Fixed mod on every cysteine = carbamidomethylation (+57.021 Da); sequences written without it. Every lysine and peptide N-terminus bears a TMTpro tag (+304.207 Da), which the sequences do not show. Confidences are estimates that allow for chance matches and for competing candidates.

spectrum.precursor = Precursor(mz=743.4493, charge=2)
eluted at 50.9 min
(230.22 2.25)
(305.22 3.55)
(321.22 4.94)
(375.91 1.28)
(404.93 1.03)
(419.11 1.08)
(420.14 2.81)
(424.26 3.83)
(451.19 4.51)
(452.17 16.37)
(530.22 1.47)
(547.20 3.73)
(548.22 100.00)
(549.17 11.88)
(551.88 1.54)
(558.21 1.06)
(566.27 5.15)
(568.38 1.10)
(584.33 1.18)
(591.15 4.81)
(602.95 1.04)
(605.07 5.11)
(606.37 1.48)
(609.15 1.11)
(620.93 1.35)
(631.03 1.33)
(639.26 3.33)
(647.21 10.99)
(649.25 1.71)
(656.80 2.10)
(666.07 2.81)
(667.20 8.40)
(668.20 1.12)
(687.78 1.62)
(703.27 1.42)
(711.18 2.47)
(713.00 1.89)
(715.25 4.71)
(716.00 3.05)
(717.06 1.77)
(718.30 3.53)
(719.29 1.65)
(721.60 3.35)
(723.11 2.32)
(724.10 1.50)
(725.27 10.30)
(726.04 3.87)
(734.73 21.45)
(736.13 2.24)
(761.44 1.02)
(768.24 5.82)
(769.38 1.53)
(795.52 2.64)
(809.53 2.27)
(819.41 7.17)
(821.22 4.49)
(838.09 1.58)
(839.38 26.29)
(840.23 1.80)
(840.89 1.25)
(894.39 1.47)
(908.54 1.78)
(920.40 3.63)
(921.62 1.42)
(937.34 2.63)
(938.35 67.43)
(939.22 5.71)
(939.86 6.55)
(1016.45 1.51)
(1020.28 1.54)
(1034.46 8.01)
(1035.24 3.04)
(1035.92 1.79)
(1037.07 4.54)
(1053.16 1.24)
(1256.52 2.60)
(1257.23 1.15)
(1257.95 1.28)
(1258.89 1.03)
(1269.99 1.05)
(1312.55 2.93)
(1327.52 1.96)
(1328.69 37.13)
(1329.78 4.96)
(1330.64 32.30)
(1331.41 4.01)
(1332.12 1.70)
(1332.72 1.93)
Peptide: FNTTAVPK [firm]
Modifications: only the fixed ones | Molecular formula: C56[13C]14H114N12[15N]4O18 | Calculated monoisotopic mass: 1484.8848 Da | Explained intensity: 53% | Cleavages seen: 7 of 7 | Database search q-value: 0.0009 | Protein: Myozenin-2 (MYOZ2, Q9NPC6) | Position in protein: 139-146 | Neutral mass: 1484.884 Da | Order not shown by the fragments: none
Identified fragments: a1 = 424.26 | y1 = 451.19 | b1 = 452.17 | y2 = 548.22 | b2 = 566.27 | a3 = 639.26 | y3 = 647.21 | b3 = 667.20 | b3 M+1 = 668.20 | y4 = 718.30 | y4 M+1 = 719.29 | b4 = 768.24 | b4 M+1 = 769.38 | y5 = 819.41 | b5-H2O = 821.22 | b5 = 839.38 | b5 M+1 = 840.23 | b6 = 938.35 | b6 M+1 = 939.22 | y7 = 1034.46

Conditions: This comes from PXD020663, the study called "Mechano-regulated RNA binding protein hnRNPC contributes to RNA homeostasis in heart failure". Species: Homo sapiens. enzyme=trypsin. Spectra were acquired by CID fragmentation; the instrument was Orbitrap Fusion Lumos. Fragment tolerance: 0.5 m/z.